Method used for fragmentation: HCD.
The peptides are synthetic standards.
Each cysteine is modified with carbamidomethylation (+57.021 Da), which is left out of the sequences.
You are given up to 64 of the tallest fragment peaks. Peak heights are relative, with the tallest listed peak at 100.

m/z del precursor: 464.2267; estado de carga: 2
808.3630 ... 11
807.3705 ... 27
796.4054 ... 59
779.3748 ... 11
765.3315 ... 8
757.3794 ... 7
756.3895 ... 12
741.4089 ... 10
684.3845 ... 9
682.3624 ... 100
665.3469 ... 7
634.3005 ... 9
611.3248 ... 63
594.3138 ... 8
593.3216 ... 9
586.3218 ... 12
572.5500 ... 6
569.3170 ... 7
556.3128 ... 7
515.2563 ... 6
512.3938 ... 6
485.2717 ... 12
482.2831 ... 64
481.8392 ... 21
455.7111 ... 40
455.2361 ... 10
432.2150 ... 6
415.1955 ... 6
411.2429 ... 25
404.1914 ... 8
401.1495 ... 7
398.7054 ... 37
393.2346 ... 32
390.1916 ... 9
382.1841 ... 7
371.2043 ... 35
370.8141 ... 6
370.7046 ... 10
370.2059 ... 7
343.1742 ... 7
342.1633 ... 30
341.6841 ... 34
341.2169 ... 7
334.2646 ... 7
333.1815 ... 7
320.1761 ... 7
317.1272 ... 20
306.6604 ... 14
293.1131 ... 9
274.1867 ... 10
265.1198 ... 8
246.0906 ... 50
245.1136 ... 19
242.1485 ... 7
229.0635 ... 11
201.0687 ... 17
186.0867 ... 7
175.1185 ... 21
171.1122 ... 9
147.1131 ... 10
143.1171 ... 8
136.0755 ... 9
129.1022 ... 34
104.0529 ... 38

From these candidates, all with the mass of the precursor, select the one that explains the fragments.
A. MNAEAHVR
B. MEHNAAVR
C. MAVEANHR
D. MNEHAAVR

MNAEAHVR, option A.

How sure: 99%
What each peak is:
ion	m/z
y1	175.12
y2	274.19
y3	411.24
y4	482.28
y5	611.32
y6	682.36
y6²⁺	341.68
y7	796.41
y7²⁺	398.71
b2	246.09
b3	317.13
y3-H2O	393.23
y7-NH3	779.37
y7-NH3²⁺	390.19
b2-NH3	229.06
p-NH3²⁺	455.71
internal NA	186.09
M immonium	104.05